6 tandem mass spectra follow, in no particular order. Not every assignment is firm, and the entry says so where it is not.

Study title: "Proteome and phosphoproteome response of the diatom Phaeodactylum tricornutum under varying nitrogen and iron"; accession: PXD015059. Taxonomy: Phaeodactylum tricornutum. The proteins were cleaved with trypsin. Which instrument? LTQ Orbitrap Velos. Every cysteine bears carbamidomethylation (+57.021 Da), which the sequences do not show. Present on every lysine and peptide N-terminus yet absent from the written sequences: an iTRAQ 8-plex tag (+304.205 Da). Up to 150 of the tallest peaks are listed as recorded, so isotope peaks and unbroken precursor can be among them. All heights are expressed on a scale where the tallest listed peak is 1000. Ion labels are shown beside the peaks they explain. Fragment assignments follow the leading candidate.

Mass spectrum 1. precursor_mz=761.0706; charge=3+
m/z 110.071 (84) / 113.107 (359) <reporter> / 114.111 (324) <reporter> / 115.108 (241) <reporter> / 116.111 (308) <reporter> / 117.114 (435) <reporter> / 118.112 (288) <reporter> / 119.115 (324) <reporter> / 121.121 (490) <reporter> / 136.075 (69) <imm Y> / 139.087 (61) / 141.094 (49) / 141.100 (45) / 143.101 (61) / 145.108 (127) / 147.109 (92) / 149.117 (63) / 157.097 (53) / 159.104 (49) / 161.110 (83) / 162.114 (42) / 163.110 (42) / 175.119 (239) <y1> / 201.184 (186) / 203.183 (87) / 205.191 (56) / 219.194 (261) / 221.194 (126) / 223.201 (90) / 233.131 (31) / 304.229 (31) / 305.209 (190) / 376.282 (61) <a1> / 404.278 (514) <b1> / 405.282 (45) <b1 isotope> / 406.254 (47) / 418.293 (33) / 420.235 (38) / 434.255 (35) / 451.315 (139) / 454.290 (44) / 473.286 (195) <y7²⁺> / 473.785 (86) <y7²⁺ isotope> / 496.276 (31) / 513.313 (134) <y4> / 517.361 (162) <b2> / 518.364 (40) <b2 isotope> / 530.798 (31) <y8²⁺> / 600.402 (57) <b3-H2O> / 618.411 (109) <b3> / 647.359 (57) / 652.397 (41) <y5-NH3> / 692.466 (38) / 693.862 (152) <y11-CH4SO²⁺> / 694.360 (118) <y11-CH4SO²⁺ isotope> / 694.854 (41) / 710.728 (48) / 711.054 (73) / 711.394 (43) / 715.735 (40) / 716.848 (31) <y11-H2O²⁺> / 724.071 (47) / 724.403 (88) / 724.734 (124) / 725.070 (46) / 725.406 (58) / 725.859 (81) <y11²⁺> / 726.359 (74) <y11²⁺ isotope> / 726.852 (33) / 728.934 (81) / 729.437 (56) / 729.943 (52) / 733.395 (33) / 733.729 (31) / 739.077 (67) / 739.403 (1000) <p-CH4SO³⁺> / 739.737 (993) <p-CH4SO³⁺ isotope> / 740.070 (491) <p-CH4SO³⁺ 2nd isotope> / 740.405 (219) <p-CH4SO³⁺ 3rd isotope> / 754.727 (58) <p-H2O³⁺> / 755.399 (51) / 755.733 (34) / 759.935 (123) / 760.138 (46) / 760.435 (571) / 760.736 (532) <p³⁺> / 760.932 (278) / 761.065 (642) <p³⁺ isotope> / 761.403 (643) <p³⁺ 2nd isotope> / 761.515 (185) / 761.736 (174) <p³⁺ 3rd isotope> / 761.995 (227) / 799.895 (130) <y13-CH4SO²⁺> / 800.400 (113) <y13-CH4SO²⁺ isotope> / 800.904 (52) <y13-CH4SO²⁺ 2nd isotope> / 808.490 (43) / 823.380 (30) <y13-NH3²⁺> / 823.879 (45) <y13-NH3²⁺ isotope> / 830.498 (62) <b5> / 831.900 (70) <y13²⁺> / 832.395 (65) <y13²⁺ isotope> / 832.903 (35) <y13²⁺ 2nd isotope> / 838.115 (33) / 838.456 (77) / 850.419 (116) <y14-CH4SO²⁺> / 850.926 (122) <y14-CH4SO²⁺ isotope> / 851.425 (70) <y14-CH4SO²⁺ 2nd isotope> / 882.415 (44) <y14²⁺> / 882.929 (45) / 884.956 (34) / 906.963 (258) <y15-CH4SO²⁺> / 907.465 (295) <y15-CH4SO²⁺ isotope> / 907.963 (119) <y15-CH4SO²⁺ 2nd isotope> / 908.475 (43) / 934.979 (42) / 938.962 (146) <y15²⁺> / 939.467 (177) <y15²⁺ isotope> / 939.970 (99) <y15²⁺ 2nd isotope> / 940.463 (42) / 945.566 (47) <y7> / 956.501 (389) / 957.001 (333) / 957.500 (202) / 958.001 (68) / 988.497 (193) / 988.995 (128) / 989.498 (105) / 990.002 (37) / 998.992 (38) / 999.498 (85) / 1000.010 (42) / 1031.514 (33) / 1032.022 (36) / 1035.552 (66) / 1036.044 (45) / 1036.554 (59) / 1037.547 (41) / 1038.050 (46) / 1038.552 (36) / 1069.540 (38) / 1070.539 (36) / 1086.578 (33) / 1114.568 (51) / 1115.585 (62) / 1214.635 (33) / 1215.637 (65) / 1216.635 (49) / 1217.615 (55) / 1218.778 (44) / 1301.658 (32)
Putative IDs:
1. VITPDNM(+15.99)Q(+0.98)DYIRPLQR selected as M+1 [70%]
2. VITPDN(+0.98)M(+15.99)QDYIRPLQR selected as M+1 [20%]
Organism: Phaeodactylum tricornutum

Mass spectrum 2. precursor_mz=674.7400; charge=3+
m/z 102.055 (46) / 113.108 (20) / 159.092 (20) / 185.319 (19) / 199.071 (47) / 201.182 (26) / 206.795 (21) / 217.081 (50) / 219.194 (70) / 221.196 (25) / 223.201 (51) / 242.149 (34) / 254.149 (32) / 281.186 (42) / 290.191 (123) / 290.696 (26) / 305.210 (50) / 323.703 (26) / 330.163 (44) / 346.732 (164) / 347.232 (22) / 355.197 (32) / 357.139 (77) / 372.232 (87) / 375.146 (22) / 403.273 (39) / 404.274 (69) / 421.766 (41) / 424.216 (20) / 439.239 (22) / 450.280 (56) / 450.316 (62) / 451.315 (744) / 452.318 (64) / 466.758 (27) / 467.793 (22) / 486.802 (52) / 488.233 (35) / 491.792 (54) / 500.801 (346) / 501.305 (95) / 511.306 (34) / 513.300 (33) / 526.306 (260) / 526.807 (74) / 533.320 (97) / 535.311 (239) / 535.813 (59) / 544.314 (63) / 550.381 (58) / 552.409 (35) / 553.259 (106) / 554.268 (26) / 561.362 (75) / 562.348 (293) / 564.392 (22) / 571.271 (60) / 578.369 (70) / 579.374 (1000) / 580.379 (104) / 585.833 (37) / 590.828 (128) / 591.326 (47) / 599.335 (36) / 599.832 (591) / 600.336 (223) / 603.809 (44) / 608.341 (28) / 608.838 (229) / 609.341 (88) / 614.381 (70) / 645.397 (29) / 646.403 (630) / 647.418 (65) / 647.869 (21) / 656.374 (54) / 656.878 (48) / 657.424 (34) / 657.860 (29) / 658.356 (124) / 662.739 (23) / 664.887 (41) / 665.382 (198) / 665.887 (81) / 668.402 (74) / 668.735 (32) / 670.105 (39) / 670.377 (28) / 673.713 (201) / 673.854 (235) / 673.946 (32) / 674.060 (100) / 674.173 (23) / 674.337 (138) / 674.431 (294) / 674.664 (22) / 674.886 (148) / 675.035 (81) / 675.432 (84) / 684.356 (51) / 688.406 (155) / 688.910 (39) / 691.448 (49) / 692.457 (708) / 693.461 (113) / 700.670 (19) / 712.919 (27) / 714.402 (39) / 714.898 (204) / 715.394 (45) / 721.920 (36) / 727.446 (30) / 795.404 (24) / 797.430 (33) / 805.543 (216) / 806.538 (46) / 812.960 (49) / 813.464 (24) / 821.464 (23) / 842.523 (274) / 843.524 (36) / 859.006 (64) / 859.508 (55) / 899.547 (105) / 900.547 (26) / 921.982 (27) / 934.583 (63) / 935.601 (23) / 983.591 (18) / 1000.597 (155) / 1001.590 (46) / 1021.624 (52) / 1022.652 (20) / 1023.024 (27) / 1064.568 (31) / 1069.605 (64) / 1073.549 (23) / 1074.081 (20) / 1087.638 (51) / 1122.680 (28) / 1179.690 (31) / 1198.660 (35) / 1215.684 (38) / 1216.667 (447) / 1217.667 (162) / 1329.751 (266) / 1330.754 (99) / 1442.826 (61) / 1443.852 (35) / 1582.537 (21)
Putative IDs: unidentified

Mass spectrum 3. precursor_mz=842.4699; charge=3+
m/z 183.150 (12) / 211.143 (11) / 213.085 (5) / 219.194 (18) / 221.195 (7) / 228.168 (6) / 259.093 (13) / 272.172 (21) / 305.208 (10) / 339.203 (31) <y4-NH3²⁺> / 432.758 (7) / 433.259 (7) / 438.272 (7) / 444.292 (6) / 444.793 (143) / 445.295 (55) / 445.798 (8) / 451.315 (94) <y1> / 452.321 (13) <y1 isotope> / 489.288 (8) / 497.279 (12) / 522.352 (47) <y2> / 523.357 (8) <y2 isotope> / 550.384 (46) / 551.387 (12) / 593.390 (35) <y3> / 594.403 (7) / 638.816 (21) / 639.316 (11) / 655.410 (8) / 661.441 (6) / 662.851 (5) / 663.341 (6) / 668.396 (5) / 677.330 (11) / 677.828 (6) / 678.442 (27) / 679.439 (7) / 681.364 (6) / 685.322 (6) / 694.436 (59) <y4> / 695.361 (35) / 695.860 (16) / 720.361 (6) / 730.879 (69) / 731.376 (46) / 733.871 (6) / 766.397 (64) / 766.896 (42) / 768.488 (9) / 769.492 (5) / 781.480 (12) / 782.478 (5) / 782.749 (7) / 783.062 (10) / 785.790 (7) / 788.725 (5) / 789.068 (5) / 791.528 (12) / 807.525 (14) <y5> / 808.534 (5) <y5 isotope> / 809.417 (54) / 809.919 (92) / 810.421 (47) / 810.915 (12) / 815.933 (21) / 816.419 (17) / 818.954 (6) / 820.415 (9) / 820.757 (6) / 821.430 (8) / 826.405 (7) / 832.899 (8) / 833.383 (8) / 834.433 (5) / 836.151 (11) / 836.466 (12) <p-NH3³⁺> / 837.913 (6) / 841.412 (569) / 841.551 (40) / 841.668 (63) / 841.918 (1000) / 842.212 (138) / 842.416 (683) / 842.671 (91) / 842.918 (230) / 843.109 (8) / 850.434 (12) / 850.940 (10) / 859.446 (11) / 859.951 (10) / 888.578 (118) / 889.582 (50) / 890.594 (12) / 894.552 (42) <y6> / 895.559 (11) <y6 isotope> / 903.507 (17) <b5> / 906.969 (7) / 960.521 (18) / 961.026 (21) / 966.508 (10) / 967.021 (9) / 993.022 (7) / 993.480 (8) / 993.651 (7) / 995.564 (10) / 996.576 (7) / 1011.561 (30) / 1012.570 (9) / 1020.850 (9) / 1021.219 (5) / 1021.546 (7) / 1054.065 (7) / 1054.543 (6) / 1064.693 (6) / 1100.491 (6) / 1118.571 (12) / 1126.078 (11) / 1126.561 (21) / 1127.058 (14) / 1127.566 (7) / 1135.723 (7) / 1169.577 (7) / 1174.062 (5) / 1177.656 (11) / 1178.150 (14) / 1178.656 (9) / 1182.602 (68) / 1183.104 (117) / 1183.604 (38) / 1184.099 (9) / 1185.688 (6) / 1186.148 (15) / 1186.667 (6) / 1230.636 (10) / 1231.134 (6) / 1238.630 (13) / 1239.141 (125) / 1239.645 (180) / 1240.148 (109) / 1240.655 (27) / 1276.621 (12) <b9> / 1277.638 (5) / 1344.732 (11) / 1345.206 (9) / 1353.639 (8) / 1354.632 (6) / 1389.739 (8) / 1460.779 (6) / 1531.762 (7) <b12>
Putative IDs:
1. DQIELSGNDIAAVSLTAAK selected as M+1 [98%]
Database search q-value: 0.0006 | Organism: Phaeodactylum tricornutum

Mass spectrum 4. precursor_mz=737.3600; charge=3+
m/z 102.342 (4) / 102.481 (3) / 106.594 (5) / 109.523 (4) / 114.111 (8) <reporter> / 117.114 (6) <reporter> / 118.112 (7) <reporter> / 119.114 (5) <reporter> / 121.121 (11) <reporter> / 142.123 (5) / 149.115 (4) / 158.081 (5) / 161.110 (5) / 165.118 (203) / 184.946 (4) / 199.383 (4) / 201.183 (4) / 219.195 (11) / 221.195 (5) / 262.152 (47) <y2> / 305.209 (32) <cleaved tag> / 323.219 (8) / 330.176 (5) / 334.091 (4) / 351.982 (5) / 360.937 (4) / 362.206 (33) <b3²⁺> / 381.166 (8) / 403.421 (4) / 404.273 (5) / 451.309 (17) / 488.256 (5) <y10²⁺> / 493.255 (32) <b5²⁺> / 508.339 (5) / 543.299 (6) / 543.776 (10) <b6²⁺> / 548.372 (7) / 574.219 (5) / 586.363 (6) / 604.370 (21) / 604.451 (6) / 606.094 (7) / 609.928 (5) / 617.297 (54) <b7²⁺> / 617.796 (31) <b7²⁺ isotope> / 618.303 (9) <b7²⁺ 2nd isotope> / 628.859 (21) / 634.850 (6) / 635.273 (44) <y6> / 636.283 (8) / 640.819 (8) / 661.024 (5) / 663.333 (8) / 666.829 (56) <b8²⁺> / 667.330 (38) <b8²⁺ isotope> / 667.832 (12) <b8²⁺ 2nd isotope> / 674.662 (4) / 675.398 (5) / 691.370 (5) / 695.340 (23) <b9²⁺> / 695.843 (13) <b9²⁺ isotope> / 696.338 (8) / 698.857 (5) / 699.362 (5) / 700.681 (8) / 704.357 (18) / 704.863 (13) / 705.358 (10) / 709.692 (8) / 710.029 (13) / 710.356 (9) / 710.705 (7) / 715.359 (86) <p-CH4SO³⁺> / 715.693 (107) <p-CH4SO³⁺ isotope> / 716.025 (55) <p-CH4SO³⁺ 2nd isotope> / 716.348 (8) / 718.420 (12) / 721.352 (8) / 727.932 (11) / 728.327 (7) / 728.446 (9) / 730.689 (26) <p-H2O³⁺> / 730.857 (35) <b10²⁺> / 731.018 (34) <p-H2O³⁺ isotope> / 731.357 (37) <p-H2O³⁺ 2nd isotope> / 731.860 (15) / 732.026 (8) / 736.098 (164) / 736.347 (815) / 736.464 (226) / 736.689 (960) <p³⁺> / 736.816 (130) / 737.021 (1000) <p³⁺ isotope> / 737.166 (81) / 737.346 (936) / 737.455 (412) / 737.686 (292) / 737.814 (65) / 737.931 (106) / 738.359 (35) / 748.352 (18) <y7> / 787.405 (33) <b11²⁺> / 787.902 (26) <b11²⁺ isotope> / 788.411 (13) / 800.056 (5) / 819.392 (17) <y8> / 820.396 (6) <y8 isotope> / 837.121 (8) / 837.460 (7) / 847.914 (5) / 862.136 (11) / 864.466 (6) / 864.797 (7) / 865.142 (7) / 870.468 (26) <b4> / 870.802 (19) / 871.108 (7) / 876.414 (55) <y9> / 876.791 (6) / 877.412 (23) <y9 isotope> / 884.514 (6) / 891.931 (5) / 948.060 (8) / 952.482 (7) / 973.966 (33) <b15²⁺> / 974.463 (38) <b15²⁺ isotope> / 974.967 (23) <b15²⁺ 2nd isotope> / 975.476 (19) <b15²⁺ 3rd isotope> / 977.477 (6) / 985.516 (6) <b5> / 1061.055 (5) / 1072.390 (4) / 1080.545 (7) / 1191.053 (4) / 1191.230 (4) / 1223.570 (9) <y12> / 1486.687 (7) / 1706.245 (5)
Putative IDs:
1. RFDFDTM(+15.99)VGAIGSNDSR selected as M+2 [99%]
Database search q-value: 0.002 | Organism: Phaeodactylum tricornutum

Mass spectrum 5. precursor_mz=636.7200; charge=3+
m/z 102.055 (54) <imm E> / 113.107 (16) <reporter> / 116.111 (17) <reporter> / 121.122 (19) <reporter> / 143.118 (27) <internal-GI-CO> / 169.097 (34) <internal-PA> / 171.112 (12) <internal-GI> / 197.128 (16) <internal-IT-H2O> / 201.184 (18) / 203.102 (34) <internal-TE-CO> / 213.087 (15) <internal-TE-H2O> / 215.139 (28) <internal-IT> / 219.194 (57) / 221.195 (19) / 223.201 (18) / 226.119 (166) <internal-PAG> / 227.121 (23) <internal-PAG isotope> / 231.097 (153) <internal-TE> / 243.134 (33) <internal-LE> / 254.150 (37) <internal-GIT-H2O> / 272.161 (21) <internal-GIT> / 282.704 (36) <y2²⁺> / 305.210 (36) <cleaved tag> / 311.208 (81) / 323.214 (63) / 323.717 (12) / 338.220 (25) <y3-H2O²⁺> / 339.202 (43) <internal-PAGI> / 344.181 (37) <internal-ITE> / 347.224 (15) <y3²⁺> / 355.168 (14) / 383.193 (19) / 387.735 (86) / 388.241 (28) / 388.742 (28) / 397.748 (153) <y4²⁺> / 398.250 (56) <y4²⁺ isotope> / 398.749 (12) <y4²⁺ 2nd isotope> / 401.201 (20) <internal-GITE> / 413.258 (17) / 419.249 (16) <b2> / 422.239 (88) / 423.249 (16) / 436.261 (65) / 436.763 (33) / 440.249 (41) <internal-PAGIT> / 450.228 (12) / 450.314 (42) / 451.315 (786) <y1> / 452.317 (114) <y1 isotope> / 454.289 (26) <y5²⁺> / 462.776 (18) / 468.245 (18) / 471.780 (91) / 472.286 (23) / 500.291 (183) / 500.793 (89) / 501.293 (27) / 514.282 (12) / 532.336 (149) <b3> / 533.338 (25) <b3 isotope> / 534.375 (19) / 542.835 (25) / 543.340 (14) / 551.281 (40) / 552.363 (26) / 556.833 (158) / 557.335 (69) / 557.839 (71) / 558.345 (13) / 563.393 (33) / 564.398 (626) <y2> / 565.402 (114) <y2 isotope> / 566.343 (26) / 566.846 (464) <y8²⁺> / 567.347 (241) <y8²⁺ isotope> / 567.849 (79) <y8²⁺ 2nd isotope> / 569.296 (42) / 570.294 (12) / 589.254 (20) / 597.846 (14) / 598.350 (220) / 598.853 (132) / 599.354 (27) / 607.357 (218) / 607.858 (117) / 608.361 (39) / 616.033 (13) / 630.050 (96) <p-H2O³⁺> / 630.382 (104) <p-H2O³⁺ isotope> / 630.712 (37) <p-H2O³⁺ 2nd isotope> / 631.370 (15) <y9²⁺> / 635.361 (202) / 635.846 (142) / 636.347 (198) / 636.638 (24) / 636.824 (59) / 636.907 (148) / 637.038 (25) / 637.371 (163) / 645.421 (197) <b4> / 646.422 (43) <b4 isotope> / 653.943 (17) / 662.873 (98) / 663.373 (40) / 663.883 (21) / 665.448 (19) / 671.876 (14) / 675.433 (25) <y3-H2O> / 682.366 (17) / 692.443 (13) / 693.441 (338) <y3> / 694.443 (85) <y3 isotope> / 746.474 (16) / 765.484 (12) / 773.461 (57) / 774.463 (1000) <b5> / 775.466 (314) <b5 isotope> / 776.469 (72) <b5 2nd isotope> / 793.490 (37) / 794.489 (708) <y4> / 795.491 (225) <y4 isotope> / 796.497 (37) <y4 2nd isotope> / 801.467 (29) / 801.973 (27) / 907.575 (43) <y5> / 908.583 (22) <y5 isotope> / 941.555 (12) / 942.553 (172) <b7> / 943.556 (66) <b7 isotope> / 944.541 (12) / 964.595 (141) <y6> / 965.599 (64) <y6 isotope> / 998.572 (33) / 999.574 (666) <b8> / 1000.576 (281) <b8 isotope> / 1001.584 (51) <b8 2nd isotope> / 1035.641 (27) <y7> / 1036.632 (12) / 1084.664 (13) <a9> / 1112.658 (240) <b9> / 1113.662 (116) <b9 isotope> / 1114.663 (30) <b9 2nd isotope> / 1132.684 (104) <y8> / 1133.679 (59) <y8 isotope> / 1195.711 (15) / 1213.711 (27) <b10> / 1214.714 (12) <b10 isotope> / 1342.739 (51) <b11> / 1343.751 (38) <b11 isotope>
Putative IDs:
1. GGILEPAGITEIK selected as M+2 [99%]
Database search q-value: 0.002 | Organism: Phaeodactylum tricornutum

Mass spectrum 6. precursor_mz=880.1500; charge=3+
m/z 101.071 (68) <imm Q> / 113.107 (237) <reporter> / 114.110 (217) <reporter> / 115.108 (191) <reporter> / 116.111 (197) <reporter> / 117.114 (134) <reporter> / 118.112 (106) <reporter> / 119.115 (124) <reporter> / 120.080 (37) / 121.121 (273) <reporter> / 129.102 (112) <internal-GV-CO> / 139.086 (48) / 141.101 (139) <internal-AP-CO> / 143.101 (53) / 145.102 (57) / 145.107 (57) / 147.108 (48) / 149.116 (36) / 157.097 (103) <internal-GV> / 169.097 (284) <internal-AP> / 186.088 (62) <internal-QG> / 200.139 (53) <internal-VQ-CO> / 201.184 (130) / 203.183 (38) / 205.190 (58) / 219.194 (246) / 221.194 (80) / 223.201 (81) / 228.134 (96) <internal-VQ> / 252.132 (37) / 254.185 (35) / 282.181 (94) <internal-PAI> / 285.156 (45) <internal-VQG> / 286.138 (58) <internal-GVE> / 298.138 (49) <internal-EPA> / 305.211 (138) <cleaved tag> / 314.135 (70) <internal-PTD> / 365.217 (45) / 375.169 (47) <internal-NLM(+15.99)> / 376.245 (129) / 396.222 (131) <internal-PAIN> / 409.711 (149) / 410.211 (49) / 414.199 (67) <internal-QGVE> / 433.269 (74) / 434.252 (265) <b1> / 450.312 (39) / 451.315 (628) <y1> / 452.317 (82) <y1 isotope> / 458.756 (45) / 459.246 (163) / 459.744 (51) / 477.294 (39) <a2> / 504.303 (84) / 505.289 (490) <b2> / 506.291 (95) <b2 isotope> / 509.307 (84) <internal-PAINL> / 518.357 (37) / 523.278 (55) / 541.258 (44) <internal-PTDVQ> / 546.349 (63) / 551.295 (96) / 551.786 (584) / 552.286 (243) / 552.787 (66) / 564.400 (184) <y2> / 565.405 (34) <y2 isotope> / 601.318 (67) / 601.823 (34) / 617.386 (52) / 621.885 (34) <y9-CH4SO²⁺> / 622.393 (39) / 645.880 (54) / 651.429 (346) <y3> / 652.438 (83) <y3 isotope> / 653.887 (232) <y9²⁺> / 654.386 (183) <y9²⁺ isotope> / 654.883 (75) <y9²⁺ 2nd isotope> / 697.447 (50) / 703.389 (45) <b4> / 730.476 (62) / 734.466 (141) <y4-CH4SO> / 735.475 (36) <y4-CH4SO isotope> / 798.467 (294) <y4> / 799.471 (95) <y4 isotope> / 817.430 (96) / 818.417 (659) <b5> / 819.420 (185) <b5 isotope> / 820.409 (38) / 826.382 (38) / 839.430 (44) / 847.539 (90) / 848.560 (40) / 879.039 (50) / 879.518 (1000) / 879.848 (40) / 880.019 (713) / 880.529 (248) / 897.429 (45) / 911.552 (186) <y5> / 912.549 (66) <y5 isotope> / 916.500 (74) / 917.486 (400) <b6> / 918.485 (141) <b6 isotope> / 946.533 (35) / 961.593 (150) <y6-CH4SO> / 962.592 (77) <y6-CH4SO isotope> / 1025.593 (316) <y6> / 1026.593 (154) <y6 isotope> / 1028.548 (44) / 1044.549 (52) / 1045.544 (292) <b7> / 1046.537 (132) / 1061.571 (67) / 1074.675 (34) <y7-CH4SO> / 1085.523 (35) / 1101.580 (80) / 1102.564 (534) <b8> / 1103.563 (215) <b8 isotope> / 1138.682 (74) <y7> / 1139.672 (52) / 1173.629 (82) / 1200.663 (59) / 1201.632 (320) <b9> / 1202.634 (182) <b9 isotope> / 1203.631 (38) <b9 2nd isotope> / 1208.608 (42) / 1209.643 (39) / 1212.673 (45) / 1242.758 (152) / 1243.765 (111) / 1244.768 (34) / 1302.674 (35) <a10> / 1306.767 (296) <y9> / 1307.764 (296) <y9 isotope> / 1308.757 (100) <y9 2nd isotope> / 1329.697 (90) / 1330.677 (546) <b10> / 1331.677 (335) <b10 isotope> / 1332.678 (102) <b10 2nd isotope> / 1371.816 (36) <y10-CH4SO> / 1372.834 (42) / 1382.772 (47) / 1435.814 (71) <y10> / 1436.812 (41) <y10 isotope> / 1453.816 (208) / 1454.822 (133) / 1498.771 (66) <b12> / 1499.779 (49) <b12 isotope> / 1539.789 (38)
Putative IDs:
1. Q(+0.98)APTDVQGVEPAINLM(+15.99)SLK selected as M+2 [90%]
Organism: Phaeodactylum tricornutum